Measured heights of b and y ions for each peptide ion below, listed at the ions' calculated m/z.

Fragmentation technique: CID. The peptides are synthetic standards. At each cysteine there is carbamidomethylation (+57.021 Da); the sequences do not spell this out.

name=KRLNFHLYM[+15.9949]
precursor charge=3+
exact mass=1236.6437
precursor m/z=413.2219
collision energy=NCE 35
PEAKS
1. productMz = 953.455 | int = 1 | ion = y(7)
2. productMz = 909.542 | int = 1 | ion = b(7)
3. productMz = 840.371 | int = 1 | ion = y(6)
4. productMz = 796.458 | int = 1 | ion = b(6)
5. productMz = 726.328 | int = 1 | ion = y(5)
6. productMz = 659.399 | int = 1 | ion = b(5)
7. productMz = 579.260 | int = 1 | ion = y(4)
8. productMz = 555.282 | int = 4 | ion = y(8)^2+
9. productMz = 536.806 | int = 100 | ion = b(8)^2+
10. productMz = 512.330 | int = 1 | ion = b(4)
11. productMz = 477.231 | int = 1 | ion = y(7)^2+
12. productMz = 455.275 | int = 45 | ion = b(7)^2+
13. productMz = 442.201 | int = 3 | ion = y(3)
14. productMz = 420.689 | int = 1 | ion = y(6)^2+
15. productMz = 398.732 | int = 15 | ion = b(6)^2+
16. productMz = 398.287 | int = 1 | ion = b(3)
17. productMz = 363.668 | int = 1 | ion = y(5)^2+
18. productMz = 330.203 | int = 3 | ion = b(5)^2+
19. productMz = 329.117 | int = 18 | ion = y(2)
20. productMz = 290.133 | int = 1 | ion = y(4)^2+
21. productMz = 285.203 | int = 1 | ion = b(2)
22. productMz = 256.669 | int = 1 | ion = b(4)^2+
23. productMz = 166.053 | int = 34 | ion = y(1)
24. productMz = 143.105 | int = 1 | ion = b(2)^2+

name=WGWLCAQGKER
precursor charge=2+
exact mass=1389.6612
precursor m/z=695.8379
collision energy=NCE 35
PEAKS
1. productMz = 1216.557 | int = 9 | ion = b(10)
2. productMz = 1204.589 | int = 5 | ion = y(10)
3. productMz = 1147.568 | int = 6 | ion = y(9)
4. productMz = 1087.514 | int = 4 | ion = b(9)
5. productMz = 961.488 | int = 59 | ion = y(8)
6. productMz = 959.419 | int = 1 | ion = b(8)
7. productMz = 902.398 | int = 6 | ion = b(7)
8. productMz = 848.404 | int = 100 | ion = y(7)
9. productMz = 774.339 | int = 4 | ion = b(6)
10. productMz = 703.302 | int = 2 | ion = b(5)
11. productMz = 688.374 | int = 33 | ion = y(6)
12. productMz = 617.337 | int = 18 | ion = y(5)
13. productMz = 608.782 | int = 2 | ion = b(10)^2+
14. productMz = 602.798 | int = 45 | ion = y(10)^2+
15. productMz = 574.287 | int = 54 | ion = y(9)^2+
16. productMz = 544.261 | int = 4 | ion = b(9)^2+
17. productMz = 543.271 | int = 13 | ion = b(4)
18. productMz = 489.278 | int = 27 | ion = y(4)
19. productMz = 481.248 | int = 11 | ion = y(8)^2+
20. productMz = 432.257 | int = 3 | ion = y(3)
21. productMz = 430.187 | int = 33 | ion = b(3)
22. productMz = 424.706 | int = 6 | ion = y(7)^2+
23. productMz = 344.690 | int = 1 | ion = y(6)^2+
24. productMz = 309.172 | int = 1 | ion = y(5)^2+
25. productMz = 304.162 | int = 6 | ion = y(2)
26. productMz = 244.108 | int = 7 | ion = b(2)

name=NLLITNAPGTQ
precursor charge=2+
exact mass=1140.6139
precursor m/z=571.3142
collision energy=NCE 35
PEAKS
1. productMz = 1027.578 | int = 1 | ion = y(10)
2. productMz = 995.552 | int = 29 | ion = b(10)
3. productMz = 914.494 | int = 3 | ion = y(9)
4. productMz = 894.504 | int = 2 | ion = b(9)
5. productMz = 837.483 | int = 2 | ion = b(8)
6. productMz = 801.410 | int = 15 | ion = y(8)
7. productMz = 740.430 | int = 78 | ion = b(7)
8. productMz = 688.326 | int = 94 | ion = y(7)
9. productMz = 669.393 | int = 33 | ion = b(6)
10. productMz = 587.278 | int = 18 | ion = y(6)
11. productMz = 555.350 | int = 24 | ion = b(5)
12. productMz = 473.235 | int = 50 | ion = y(5)
13. productMz = 454.302 | int = 73 | ion = b(4)
14. productMz = 402.198 | int = 100 | ion = y(4)
15. productMz = 341.218 | int = 38 | ion = b(3)
16. productMz = 305.146 | int = 1 | ion = y(3)
17. productMz = 248.124 | int = 2 | ion = y(2)
18. productMz = 228.134 | int = 6 | ion = b(2)

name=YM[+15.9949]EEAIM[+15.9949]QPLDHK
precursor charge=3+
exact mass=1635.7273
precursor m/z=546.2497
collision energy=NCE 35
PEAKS
1. productMz = 1353.570 | int = 1 | ion = b(11)
2. productMz = 1326.636 | int = 1 | ion = y(11)
3. productMz = 1238.543 | int = 1 | ion = b(10)
4. productMz = 1125.459 | int = 1 | ion = b(9)
5. productMz = 1068.551 | int = 1 | ion = y(9)
6. productMz = 1028.406 | int = 5 | ion = b(8)
7. productMz = 997.514 | int = 1 | ion = y(8)
8. productMz = 900.348 | int = 8 | ion = b(7)
9. productMz = 884.429 | int = 12 | ion = y(7)
10. productMz = 753.312 | int = 43 | ion = b(6)
11. productMz = 745.818 | int = 4 | ion = b(12)^2+
12. productMz = 737.394 | int = 66 | ion = y(6)
13. productMz = 737.339 | int = 66 | ion = y(12)^2+
14. productMz = 663.822 | int = 100 | ion = y(11)^2+
15. productMz = 640.228 | int = 19 | ion = b(5)
16. productMz = 609.336 | int = 73 | ion = y(5)
17. productMz = 599.300 | int = 13 | ion = y(10)^2+
18. productMz = 569.191 | int = 5 | ion = b(4)
19. productMz = 534.779 | int = 17 | ion = y(9)^2+
20. productMz = 512.283 | int = 4 | ion = y(4)
21. productMz = 442.718 | int = 19 | ion = y(7)^2+
22. productMz = 440.149 | int = 8 | ion = b(3)
23. productMz = 399.199 | int = 5 | ion = y(3)
24. productMz = 369.201 | int = 1 | ion = y(6)^2+
25. productMz = 311.106 | int = 22 | ion = b(2)
26. productMz = 305.171 | int = 7 | ion = y(5)^2+
27. productMz = 284.172 | int = 15 | ion = y(2)
28. productMz = 256.645 | int = 1 | ion = y(4)^2+
29. productMz = 200.103 | int = 1 | ion = y(3)^2+